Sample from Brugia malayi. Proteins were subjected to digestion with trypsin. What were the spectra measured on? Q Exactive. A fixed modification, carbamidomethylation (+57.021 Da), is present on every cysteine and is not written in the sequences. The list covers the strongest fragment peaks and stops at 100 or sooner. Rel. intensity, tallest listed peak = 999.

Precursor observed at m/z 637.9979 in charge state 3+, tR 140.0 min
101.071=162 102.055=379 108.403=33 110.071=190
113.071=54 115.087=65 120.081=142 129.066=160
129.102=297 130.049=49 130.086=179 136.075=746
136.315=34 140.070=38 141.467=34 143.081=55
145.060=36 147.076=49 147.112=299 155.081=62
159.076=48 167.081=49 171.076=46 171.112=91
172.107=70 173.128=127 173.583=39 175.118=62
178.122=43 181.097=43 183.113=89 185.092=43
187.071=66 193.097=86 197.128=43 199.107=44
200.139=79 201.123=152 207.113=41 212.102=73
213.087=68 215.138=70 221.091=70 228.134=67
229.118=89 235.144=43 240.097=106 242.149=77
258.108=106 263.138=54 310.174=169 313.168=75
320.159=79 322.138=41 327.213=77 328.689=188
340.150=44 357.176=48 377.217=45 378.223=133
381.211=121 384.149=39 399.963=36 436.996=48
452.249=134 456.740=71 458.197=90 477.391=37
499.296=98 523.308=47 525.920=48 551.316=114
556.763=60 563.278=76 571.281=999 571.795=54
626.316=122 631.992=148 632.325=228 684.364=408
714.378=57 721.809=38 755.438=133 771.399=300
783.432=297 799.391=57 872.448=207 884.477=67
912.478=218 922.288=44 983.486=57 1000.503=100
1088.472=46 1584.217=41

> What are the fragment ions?
m/z 147.112: y1 +K
m/z 310.174: y2 +Y
m/z 381.211: y3 +A
m/z 452.249: y4 +A
m/z 551.316: y5 +V
m/z 714.378: y6 +Y
m/z 771.399: y7 +G
m/z 872.448: y8 +T
m/z 1000.503: y9 +Q
m/z 171.112: b2 +LG
m/z 327.213: b3 +R
m/z 571.281: b5 +ED
m/z 684.364: b6 +I
m/z 783.432: b7 +V
m/z 912.478: b8 +E
m/z 456.740: b8^2+
m/z 129.102: y1-18
m/z 130.086: y1-17
m/z 147.076: y2-17^2+
m/z 983.486: y9-17
m/z 556.763: y10-17^2+
m/z 755.438: a7
m/z 884.477: a8
m/z 631.992: p-18^3+
m/z 632.325: p-17^3+
m/z 115.087: int(AA-28)
m/z 143.081: int(AA)
m/z 159.076: int(TG)
m/z 193.097: int(GY-28)
m/z 201.123: int(DI-28)
m/z 221.091: int(GY)
m/z 229.118: int(DI)
m/z 235.144: int(YV-28)
m/z 240.097: int(EQ-18)
m/z 242.149: int(VAA)
m/z 258.108: int(EQ)
m/z 263.138: int(YV)
m/z 320.159: int(GYV)
m/z 322.138: int(TGY)
m/z 357.176: int(VEQ)
m/z 458.197: int(GRED)
m/z 101.071: immonium Q
m/z 102.055: immonium E
m/z 136.075: immonium Y

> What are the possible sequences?
LGREDIVEQTGYVAAYK
Match confidence: 99%

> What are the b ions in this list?
b2, b3, b5, b6, b7 and b8.